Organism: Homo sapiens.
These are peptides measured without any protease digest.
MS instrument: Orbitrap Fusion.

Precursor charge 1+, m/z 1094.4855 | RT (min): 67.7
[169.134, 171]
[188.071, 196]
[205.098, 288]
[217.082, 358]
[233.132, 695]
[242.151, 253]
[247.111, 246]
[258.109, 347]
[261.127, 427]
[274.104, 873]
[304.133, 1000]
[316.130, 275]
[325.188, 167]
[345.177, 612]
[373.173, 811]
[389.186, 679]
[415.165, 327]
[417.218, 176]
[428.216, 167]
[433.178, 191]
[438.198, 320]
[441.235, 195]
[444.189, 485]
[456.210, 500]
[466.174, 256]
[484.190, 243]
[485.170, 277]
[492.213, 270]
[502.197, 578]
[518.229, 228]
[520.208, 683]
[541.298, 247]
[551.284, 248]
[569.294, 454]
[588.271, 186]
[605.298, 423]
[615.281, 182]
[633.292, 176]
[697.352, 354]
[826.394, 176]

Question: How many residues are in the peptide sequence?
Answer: 9 residues long.

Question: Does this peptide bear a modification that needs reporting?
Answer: Yep: oxidation on M5.

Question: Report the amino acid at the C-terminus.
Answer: W = tryptophan.

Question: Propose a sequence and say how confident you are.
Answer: SEGVM[Oxidation]IQEW
Confidence: 99%

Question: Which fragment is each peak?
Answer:
* 205.098 = y1
* 217.082 = b2
* 274.104 = b3
* 373.173 = b4
* 520.208 = b5
* 633.292 = b6
* 316.130 = y2-H2O
* 444.189 = y3-H2O
* 456.210 = b5-CH4SO
* 502.197 = b5-H2O
* 569.294 = b6-CH4SO
* 615.281 = b6-H2O
* 697.352 = b7-CH4SO
* 826.394 = b8-CH4SO
* 345.177 = a4
* 492.213 = a5
* 605.298 = a6
* 304.133 = internal-GVM[Oxidation]
* 389.186 = internal-M[Oxidation]IQ
* 417.218 = internal-GVM[Oxidation]I
* 433.178 = internal-EGVM[Oxidation]
* 518.229 = internal-M[Oxidation]IQE